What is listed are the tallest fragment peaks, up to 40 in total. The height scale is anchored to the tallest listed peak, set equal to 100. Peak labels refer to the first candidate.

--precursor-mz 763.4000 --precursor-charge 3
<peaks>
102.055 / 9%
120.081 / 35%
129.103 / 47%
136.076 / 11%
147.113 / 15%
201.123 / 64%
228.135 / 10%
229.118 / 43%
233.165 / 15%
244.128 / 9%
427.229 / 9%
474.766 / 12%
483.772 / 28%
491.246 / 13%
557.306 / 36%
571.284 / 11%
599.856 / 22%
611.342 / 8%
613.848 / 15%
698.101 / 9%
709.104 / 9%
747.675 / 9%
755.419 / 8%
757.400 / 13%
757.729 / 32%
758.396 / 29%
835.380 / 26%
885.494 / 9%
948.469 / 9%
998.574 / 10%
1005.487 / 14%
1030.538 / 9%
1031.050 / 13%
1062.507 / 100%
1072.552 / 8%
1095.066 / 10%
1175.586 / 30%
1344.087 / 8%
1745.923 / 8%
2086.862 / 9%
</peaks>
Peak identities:
102.06,imm. E
120.08,imm. F
129.10,y1-H2O
147.11,y1
201.12,a2
228.14,internal-LN
229.12,b2
427.23,b8^2
474.77,b9-H2O^2
483.77,b9^2
491.25,y4
557.31,b10^2
571.28,b5
613.85,b11^2
757.40,p-H2O^3
757.73,p-NH3^3
835.38,y7
948.47,y8
1005.49,y9
1030.54,y19^2
1062.51,y10
1095.07,y20^2
1175.59,y11
Best hit: VEADRPGKLFIGGLNTETNEK
Estimated probability: 0.99
Monoisotopic mass: 2287.1808 Da
Error: -1.2 ppm
Matched intensity: 75%
Stretches of unproven order: A3-R5, P6-K8, N15-E17, T18-E20

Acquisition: The sample derives from Homo sapiens. The study develops serial RNA interactome capture (serIC), repeated oligo-dT purification of UV-crosslinked poly(A) RNA-protein complexes, and applies it to nuclei of proliferating K562 cells to define the nuclear RNA-binding proteome. UV-crosslinked samples are compared with non-crosslinked controls across several replicate experiments. Whole proteomes of nuclear and cytoplasmic fractions are also measured for protein abundance. Conditions of this sample: strain: K562; material: nuclear fraction; extract: total protein; method: nanoLC-MS/MS Q Exactive Plus, data-dependent; fraction: unfractionated. Protease for the digest: trypsin. Tandem mass spectra were obtained by HCD.